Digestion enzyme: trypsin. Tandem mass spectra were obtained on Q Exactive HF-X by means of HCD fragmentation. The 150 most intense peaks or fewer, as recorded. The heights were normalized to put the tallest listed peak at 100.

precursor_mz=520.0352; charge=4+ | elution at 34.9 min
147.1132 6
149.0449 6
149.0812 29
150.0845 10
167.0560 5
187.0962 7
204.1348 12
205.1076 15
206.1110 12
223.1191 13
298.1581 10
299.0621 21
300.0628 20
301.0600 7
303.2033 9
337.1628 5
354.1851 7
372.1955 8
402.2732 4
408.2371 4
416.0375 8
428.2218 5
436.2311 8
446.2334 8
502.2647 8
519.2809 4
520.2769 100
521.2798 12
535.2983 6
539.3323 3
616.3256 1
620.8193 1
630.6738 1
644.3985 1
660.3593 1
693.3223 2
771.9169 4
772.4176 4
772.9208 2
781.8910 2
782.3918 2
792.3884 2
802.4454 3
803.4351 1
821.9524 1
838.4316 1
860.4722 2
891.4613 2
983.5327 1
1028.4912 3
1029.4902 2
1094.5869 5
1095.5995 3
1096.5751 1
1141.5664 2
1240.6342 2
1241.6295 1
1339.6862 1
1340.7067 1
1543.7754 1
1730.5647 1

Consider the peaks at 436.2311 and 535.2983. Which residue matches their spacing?
Gap 99.0672: valine (V), residue mass 99.0684.

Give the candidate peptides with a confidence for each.
VAQHVPTLHPHSEELVVGK, 99%

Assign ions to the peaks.
- y1, 147.1132
- y2, 204.1348
- y3, 303.2033
- int. AQH, 337.1628
- y4, 402.2732
- a4, 408.2371
- b4, 436.2311
- b5, 535.2983
- y11(2+), 616.3256
- y6, 644.3985
- int. PHSEEL, 693.3223
- y14(2+), 771.9169
- y14(2+)+i, 772.4176
- y14(2+)+2i, 772.9208
- b14(2+), 781.8910
- b14(2+)+i, 782.3918
- b15(2+), 838.4316
- y8, 860.4722
- y10, 1094.5869
- y10+i, 1095.5995

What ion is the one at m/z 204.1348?
The identity of the m/z 204.1348 peak is y2: the last 2 residues (GK), charge 1+.

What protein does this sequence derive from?
Small GTP-binding protein sar1 (PF3D7_0416800, Q8I1S0), residues 45 to 63.

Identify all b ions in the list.
b4, b5, b14 and b15.

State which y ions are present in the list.
y1, y2, y3, y4, y6, y8, y10, y11 and y14.